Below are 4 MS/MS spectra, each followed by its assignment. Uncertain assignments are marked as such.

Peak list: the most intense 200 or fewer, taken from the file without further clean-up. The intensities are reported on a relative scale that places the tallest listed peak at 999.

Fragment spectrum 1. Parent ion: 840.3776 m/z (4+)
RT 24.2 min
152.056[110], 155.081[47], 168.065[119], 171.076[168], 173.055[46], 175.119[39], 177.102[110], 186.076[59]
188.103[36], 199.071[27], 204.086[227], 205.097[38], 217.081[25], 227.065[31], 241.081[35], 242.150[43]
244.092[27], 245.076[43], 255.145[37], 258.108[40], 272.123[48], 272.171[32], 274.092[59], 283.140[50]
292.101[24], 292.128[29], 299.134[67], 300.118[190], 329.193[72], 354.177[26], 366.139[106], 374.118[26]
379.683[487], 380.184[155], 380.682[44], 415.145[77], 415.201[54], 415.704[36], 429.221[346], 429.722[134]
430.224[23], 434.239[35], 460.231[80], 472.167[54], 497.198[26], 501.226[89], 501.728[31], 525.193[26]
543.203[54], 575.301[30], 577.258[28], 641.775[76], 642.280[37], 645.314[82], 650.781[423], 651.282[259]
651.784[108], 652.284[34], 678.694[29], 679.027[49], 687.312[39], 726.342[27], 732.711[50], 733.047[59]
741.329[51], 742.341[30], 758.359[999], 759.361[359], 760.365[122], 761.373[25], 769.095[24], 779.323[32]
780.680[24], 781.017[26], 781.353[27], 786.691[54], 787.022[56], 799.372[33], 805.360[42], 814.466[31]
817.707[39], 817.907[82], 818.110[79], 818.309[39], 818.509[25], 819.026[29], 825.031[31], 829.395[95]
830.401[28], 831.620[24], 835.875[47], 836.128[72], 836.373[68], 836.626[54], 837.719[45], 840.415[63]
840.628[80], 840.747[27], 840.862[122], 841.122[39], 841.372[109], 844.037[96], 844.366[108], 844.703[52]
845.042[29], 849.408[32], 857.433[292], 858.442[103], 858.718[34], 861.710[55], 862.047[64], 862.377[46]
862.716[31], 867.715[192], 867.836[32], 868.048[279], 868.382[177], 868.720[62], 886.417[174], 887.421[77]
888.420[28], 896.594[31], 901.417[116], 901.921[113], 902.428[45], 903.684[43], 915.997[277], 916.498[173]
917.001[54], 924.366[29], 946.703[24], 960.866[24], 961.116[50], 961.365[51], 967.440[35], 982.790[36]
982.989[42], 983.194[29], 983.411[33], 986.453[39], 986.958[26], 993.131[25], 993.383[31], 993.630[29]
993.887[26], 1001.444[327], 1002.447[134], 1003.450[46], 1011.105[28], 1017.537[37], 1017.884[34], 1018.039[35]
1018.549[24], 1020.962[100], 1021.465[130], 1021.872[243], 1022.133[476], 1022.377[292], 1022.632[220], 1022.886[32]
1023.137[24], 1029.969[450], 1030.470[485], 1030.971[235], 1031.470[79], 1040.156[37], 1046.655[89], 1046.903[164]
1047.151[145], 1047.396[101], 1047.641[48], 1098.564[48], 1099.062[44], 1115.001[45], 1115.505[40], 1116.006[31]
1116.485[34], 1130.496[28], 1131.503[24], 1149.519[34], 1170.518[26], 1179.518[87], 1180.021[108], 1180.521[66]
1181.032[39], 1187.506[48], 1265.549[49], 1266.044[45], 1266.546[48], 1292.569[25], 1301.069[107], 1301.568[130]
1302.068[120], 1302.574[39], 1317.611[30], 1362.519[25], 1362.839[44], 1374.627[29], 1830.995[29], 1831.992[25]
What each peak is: 175.119 = y1+, 177.102 = a2+, 205.097 = b2+, 255.145 = y2-NH3+, 272.171 = y2+, 292.128 = b3+, 329.193 = y3+, 460.231 = y4+, 577.258 = b6+, 645.314 = y6+, 687.312 = b8-H2O+, 835.875 = prec-NH3++++, 836.128 = prec-NH3++++ 13C, 836.373 = prec-NH3++++ 13C2, 836.626 = prec-NH3++++ 13C3, 967.440 = y10-NH3+, 1116.485 = b13-NH3+
Likeliest peptide: GFSGLDGAKGDAGPAGPKGEPGS(+79.97)PGENGAPGQMGPR via the M+1 peak
Certainty: unlikely
Competing matches: GFSGLDGAKGDAGPAGPKGEPGS(+79.97)PGEN(+0.98)GAPGQMGPR [unlikely]; GFS(+79.97)GLDGAKGDAGPAGPKGEPGSPGENGAPGQMGPR via the M+1 peak [unlikely]

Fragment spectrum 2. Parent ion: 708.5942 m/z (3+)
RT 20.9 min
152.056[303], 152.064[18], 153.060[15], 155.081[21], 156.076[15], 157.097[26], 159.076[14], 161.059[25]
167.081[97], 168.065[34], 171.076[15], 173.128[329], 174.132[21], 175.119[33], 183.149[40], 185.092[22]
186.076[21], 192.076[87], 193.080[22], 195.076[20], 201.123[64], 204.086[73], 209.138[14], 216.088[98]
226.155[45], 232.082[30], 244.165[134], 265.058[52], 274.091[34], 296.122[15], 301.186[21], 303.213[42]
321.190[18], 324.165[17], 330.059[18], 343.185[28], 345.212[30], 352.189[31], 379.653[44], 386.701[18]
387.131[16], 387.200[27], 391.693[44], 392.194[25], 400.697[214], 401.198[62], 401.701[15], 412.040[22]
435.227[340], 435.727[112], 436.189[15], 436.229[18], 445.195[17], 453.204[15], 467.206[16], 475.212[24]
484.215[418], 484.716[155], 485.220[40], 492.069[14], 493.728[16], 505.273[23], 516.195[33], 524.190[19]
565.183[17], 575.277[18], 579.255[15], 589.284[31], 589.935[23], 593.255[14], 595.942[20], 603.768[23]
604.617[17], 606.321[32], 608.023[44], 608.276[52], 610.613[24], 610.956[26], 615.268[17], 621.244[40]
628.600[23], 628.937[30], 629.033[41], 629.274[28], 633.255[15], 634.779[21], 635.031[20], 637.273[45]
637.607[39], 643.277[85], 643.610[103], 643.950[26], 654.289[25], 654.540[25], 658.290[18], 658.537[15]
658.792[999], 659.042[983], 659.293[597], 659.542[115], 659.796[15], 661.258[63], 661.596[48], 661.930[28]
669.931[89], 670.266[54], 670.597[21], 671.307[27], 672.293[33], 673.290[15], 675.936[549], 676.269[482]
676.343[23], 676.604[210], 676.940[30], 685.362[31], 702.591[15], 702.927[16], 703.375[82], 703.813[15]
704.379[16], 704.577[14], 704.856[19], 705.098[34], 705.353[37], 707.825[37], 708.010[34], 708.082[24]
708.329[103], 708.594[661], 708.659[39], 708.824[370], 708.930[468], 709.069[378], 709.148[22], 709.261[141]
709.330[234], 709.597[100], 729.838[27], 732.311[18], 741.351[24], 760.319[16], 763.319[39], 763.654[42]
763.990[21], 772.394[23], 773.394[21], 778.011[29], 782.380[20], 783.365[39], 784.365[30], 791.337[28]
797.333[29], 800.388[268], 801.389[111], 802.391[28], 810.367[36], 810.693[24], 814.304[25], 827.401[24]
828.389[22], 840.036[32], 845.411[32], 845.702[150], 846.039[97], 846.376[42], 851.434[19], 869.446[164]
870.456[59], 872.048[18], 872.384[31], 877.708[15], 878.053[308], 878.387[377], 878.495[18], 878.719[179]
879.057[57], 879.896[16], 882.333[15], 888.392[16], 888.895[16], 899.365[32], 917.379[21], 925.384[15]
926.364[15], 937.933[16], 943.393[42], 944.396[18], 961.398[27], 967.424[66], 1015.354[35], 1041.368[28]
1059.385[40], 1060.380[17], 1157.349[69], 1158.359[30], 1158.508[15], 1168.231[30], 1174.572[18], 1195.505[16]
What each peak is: 171.076 = b2-H3PO4+, 303.213 = y2+, 343.185 = y6-H2O++, 352.189 = y6++, 386.701 = y7-H3PO4++, 435.227 = y8-H3PO4++, 435.727 = y8-H3PO4++ 13C, 436.229 = y8-H3PO4++ 13C2, 475.212 = y8-H2O++, 484.215 = y8++, 484.716 = y8++ 13C, 485.220 = y8++ 13C2, 505.273 = y4+, 589.284 = y10++, 606.321 = y5+, 675.936 = prec-H3PO4+++, 676.269 = prec-H3PO4+++ 13C, 676.604 = prec-H3PO4+++ 13C2, 676.940 = prec-H3PO4+++ 13C3, 685.362 = y6-H2O+, 702.591 = prec-H2O+++, 702.927 = prec-H2O+++ 13C, 703.375 = y6+, 704.379 = y6+ 13C, 708.594 = prec+++, 708.930 = prec+++ 13C, 709.261 = prec+++ 13C2, 709.597 = prec+++ 13C3, 772.394 = y7-H3PO4+, 773.394 = y7-H3PO4+ 13C, 869.446 = y8-H3PO4+, 870.456 = y8-H3PO4+ 13C, 967.424 = y8+, 1059.385 = b9-H3PO4+, 1060.380 = b9-H3PO4+ 13C, 1157.349 = b9+, 1158.359 = b9+ 13C
Likeliest peptide: T(+79.97)SSKES(+79.97)S(+79.97)PIPS(+79.97)PTSDRK
Certainty: unlikely
Competing matches: TS(+79.97)SKES(+79.97)S(+79.97)PIPS(+79.97)PTSDRK [unlikely]; T(+79.97)S(+79.97)SKESS(+79.97)PIPS(+79.97)PTSDRK [unlikely]; T(+79.97)SS(+79.97)KESS(+79.97)PIPS(+79.97)PTSDRK [unlikely]
The peaks do not settle the modification site.

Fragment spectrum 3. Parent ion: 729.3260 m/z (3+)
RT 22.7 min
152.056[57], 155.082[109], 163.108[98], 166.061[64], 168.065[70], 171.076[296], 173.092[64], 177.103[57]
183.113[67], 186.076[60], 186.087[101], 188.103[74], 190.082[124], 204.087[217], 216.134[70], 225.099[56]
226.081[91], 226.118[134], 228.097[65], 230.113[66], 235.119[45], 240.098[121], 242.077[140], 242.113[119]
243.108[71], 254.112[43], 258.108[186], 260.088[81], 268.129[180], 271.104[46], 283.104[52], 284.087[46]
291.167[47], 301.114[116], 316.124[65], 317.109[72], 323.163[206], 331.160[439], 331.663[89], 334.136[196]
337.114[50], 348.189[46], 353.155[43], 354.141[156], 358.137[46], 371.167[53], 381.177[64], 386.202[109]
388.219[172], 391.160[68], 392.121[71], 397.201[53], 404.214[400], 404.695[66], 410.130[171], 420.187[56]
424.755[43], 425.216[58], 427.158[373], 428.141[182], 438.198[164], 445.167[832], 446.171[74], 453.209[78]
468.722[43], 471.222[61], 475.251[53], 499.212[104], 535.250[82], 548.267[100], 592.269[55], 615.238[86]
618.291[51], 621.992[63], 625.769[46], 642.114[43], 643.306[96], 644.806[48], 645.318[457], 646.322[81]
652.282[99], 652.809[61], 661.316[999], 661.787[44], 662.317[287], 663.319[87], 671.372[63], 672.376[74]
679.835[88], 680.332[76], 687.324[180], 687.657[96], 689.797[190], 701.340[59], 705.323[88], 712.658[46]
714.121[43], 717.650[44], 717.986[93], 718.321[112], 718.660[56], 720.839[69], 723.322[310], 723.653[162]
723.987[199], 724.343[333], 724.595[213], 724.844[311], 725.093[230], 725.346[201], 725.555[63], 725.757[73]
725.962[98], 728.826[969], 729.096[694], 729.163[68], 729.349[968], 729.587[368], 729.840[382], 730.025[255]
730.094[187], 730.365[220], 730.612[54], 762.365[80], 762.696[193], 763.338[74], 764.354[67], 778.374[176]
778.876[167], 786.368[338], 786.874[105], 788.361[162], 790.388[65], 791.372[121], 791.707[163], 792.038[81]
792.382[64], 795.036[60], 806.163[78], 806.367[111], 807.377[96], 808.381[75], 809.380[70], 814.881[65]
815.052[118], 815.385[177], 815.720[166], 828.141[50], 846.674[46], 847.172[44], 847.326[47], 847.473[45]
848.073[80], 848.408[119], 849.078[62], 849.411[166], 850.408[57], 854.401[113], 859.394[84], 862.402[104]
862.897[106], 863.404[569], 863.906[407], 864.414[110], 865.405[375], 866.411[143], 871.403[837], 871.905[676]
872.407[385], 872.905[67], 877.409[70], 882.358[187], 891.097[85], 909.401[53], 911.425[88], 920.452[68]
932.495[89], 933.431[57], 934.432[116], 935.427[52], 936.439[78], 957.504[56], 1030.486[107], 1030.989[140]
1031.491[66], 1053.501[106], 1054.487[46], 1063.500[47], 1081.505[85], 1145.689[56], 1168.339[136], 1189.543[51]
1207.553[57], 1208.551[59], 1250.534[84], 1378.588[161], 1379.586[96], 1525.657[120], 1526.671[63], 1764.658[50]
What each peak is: no assignments
Likeliest peptide: unknown

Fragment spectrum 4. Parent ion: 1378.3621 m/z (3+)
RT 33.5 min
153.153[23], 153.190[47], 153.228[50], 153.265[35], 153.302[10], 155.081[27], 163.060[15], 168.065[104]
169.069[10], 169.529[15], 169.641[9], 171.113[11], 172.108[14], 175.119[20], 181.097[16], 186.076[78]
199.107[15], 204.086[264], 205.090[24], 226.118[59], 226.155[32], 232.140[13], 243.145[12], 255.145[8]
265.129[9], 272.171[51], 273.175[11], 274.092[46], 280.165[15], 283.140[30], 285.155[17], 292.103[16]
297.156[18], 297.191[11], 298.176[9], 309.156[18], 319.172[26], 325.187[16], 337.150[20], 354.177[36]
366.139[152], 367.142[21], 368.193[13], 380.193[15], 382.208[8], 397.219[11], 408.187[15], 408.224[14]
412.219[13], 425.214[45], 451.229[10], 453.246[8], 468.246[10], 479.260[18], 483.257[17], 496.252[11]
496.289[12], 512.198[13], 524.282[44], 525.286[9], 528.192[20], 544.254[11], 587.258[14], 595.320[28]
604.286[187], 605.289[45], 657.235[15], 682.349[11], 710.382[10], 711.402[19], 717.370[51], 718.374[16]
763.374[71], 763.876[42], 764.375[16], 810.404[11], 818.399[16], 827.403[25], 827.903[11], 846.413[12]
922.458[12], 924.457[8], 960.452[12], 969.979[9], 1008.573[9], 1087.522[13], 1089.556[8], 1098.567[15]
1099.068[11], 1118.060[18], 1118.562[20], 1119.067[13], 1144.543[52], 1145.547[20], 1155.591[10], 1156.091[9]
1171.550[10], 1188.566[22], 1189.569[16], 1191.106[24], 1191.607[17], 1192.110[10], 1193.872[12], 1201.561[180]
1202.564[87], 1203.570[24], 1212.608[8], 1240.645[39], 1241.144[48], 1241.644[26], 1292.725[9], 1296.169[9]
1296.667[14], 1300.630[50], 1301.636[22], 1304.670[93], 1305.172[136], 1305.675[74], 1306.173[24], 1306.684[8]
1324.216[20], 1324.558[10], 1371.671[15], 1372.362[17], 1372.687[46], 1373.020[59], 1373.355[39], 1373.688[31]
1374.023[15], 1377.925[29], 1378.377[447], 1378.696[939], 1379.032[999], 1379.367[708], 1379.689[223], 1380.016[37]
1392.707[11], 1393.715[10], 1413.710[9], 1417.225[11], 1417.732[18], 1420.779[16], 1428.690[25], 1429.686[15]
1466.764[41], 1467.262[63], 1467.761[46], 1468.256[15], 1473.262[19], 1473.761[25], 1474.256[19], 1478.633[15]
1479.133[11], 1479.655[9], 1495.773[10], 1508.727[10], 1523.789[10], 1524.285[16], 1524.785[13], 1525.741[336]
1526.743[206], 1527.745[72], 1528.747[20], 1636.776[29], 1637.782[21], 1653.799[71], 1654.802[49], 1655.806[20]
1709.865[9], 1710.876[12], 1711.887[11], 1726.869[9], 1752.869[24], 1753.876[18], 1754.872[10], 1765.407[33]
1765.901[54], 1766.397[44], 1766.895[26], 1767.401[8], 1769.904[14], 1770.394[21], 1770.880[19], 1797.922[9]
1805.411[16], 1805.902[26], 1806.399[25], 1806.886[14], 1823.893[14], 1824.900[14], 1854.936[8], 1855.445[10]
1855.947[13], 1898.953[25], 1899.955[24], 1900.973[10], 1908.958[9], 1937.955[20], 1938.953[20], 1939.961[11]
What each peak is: 155.081 = b2+, 171.113 = int(AV), 175.119 = y1+, 181.097 = int(TP-H2O), 199.107 = int(TP), 226.118 = int(PQ), 226.155 = int(PK), 232.140 = y2+, 255.145 = a3+, 265.129 = b3-H2O+, 280.165 = int(PTV-H2O), 283.140 = b3+, 285.155 = int(VNA), 297.156 = int(PQA), 298.176 = int(PTV), 319.172 = y3+, 325.187 = int(VQP), 337.150 = b4-NH3+, 354.177 = b4+, 368.193 = int(PQAA), 382.208 = int(VQPG), 397.219 = a5+, 408.187 = b5-NH3+, 412.219 = int(PTVN), 425.214 = b5+, 479.260 = int(PGAVGP), 483.257 = int(PTVNA), 496.289 = a6+, 524.282 = b6+, 525.286 = b6+ 13C, 587.258 = y6-NH3+, 595.320 = b7+, 604.286 = y6+, 605.289 = y6+ 13C, 682.349 = b8+, 717.370 = y7+, 718.374 = y7+ 13C, 763.374 = y16++, 763.876 = y16++ 13C, 764.375 = y16++ 13C2, 810.404 = b9+, 818.399 = y17-H2O++, 827.403 = y17++, 827.903 = y17++ 13C, 846.413 = y8+, 924.457 = b10+, 960.452 = y9+, 1087.522 = b11+, 1089.556 = b22-H2O++, 1098.567 = b22++, 1099.068 = b22++ 13C, 1118.060 = y23++, 1118.562 = y23++ 13C, 1119.067 = y23++ 13C2, 1144.543 = y11+, 1145.547 = y11+ 13C, 1155.591 = b23++, 1156.091 = b23++ 13C, 1188.566 = b12+, 1189.569 = b12+ 13C, 1191.106 = b24++, 1191.607 = b24++ 13C, 1192.110 = b24++ 13C2, 1201.561 = y12+, 1202.564 = y12+ 13C, 1203.570 = y12+ 13C2, 1240.645 = b25++, 1241.144 = b25++ 13C, 1241.644 = b25++ 13C2, 1300.630 = y13+, 1301.636 = y13+ 13C, 1304.670 = b26++, 1305.172 = b26++ 13C, 1305.675 = b26++ 13C2, 1306.173 = b26++ 13C3, 1371.671 = y14+, 1372.362 = prec-H2O+++, 1372.687 = prec-H2O+++ 13C, 1373.020 = prec-H2O+++ 13C2, 1373.355 = prec-H2O+++ 13C3, 1413.710 = b14+, 1417.225 = b29++, 1417.732 = b29++ 13C, 1428.690 = y15+, 1429.686 = y15+ 13C, 1466.764 = b30++, 1467.262 = b30++ 13C, 1467.761 = b30++ 13C2, 1468.256 = b30++ 13C3, 1473.262 = y30++, 1473.761 = y30++ 13C, 1474.256 = y30++ 13C2, 1508.727 = y16-NH3+, 1523.789 = y31++, 1524.285 = y31++ 13C, 1524.785 = y31++ 13C2, 1525.741 = y16+, 1526.743 = y16+ 13C, 1527.745 = y16+ 13C2, 1528.747 = y16+ 13C3, 1636.776 = y17-NH3+, 1637.782 = y17-NH3+ 13C, 1653.799 = y17+, 1654.802 = y17+ 13C, 1655.806 = y17+ 13C2, 1710.876 = b17+, 1711.887 = b17+ 13C, 1752.869 = y18+, 1753.876 = y18+ 13C, 1754.872 = y18+ 13C2, 1765.407 = b36++, 1765.901 = b36++ 13C, 1766.397 = b36++ 13C2, 1766.895 = b36++ 13C3, 1797.922 = b18+, 1805.411 = y36++, 1805.902 = y36++ 13C, 1806.399 = y36++ 13C2, 1806.886 = y36++ 13C3, 1823.893 = y19+, 1824.900 = y19+ 13C, 1854.936 = y37++, 1855.445 = y37++ 13C, 1855.947 = y37++ 13C2, 1898.953 = b19+, 1899.955 = b19+ 13C, 1900.973 = b19+ 13C2, 1937.955 = y20+, 1938.953 = y20+ 13C, 1939.961 = y20+ 13C2
Likeliest peptide: GPQAAVASQNYTPKPTVSTPTVNAVQPGAVGPSNELPGMSGR
Certainty: probable
Competing matches: none
Mods: none
Molecular formula: C177H286N52O60S

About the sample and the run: The protein sample was treated with trypsin for digestion. Fragmentation used: HCD.